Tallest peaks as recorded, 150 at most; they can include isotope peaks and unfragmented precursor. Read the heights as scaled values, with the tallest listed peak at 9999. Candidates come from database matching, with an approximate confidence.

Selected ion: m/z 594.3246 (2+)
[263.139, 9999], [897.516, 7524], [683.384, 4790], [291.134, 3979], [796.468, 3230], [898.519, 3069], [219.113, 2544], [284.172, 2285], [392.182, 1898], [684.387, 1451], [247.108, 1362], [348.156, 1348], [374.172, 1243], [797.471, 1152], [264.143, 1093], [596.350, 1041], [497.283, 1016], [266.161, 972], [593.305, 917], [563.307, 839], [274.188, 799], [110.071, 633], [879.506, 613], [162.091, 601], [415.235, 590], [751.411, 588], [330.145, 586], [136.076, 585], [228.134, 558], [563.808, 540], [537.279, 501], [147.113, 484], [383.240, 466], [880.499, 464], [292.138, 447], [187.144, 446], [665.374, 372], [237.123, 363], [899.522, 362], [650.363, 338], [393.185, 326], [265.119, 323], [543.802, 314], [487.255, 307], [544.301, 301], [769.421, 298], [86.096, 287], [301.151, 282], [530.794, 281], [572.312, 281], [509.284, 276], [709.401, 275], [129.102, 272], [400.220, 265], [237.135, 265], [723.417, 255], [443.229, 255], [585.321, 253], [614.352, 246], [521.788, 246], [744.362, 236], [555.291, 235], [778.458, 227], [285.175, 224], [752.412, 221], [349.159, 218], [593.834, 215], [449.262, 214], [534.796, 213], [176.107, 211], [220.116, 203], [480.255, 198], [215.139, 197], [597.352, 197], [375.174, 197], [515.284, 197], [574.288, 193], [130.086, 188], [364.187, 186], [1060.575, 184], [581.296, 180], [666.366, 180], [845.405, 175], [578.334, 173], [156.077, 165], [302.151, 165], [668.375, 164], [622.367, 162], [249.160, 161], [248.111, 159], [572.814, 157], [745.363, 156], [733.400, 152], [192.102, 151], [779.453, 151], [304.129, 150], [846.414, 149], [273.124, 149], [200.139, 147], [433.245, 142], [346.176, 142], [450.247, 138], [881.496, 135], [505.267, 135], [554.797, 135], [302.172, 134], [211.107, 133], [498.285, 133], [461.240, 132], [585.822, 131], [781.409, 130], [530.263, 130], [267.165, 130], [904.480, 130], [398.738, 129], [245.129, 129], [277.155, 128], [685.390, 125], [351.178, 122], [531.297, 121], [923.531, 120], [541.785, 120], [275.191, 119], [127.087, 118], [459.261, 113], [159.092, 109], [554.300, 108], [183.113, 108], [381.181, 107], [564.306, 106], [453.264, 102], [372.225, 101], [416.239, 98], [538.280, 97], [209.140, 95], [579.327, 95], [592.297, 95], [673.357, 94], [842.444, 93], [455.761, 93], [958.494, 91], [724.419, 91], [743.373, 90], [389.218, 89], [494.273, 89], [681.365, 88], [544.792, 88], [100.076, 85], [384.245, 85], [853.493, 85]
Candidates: {"[+26.0157]-TYTISVNVHK": "favoured"}
Observed mass: 1186.635 Da
Fragment assignments: 263.139 a2+ | 897.516 y8+ | 683.384 y6+ | 291.134 b2+ | 796.468 y7+ | 898.519 y8+ M+1 | 284.172 y2+ | 392.182 b3+ | 684.387 y6+ M+1 | 247.108 internal-YT-H2O | 374.172 b3-H2O+ | 797.471 y7+ M+1 | 264.143 a2+ M+1 | 596.350 y5+ | 497.283 y4+ | 266.161 y2-H2O+ | 110.071 Imm-H | 879.506 y8-H2O+ | 136.076 Imm-Y | 147.113 y1+ | 383.240 y3+ | 292.138 b2+ M+1 | 187.144 internal-TI-CO | 665.374 y6-H2O+ | 237.123 internal-YT-CO | 899.522 y8+ M+2 | 393.185 b3+ M+1 | 265.119 internal-YT | 487.255 b4-H2O+ | 86.096 Imm-L/I | 301.151 internal-SVN | 530.794 y9++ | 129.102 y1-H2O+ | 400.220 internal-SVNV | 237.135 internal-VH | 585.321 precursor-H2O++ | 521.788 y9-H2O++ | 778.458 y7-H2O+ | 285.175 y2+ M+1 | 449.262 y8++ | 480.255 y4-NH3+ | 215.139 internal-TI | 597.352 y5+ M+1 | 375.174 b3-H2O+ M+1 | 574.288 b5-H2O+ | 130.086 y1-NH3+ | 364.187 a3+ | 1060.575 y9+ | 248.111 internal-YT-H2O M+1 | 273.124 b2-H2O+ | 450.247 internal-VNVH | 505.267 b4+ | 302.172 internal-TIS | 498.285 y4+ M+1 | 585.822 precursor-H2O++ M+1 | 267.165 y2-H2O+ M+1 | 904.480 b8+ | 398.738 y7++ | 685.390 y6+ M+2 | 351.178 internal-NVH | 531.297 y9++ M+1 | 564.306 a5+ | 209.140 internal-VH-CO | 579.327 y5-NH3+ | 592.297 b5+ | 673.357 b6-H2O+ | 100.076 a1+ | 384.245 y3+ M+1

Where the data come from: Material from Prevotella intermedia ATCC 25611 = DSM 20706 was analysed. Sample conditions: strain: ATCC 25611. Digestion enzyme: trypsin. Measured on Orbitrap Fusion Lumos.